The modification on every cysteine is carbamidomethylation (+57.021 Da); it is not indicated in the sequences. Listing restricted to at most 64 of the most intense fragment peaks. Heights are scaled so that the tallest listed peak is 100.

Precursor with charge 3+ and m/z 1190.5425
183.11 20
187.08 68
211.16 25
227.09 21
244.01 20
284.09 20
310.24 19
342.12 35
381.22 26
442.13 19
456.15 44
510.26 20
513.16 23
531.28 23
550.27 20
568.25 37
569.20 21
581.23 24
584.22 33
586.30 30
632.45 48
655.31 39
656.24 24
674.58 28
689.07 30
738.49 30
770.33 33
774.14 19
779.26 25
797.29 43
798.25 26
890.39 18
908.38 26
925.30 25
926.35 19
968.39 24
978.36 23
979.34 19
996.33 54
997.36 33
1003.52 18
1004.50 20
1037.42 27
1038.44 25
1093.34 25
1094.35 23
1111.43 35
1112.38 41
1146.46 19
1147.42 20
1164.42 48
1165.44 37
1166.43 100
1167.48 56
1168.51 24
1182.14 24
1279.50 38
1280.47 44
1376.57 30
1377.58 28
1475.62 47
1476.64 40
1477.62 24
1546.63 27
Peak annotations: nothing assigned
First choice: unassigned

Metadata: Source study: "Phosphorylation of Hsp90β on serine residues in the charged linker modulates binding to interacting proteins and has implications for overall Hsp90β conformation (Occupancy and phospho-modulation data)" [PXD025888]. Taxon: Homo sapiens. Instrument used: Orbitrap Fusion. Fragment m/z values are accurate only to about 0.5.